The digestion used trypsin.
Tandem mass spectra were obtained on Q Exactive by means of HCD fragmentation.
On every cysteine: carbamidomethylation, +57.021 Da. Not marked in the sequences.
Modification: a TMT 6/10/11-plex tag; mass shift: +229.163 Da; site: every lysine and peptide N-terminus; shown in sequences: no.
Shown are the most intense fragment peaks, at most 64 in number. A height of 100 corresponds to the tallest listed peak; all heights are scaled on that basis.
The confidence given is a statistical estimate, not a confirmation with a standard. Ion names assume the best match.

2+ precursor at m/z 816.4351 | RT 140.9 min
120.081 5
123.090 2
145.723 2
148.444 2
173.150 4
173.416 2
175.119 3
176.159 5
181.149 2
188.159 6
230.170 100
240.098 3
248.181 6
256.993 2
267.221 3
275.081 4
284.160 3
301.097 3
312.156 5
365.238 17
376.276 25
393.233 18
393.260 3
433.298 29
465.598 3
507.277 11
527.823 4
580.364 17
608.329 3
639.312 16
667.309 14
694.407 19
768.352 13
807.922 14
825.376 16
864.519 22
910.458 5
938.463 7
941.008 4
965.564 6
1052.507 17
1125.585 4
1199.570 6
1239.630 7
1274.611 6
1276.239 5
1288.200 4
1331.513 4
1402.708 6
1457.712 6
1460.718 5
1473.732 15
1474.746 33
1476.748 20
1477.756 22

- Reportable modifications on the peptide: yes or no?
  No, none.

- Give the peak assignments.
  120.081 [F immonium] | 230.170 [cleaved tag] | 275.081 [NC internal] | 365.238 [a1] | 376.276 [y1] | 393.233 [b1] | 433.298 [y2] | 507.277 [b2] | 580.364 [y3] | 639.312 [a3] | 667.309 [b3] | 694.407 [y4] | 768.352 [b4] | 807.922 [precursor-NH3 2+] | 825.376 [b5] | 864.519 [y6] | 938.463 [b6] | 965.564 [y7] | 1052.507 [b7] | 1125.585 [y8] | 1199.570 [b8] | 1239.630 [y9]

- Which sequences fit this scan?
  YNCTGLNFGK
Confidence: near certain, 99%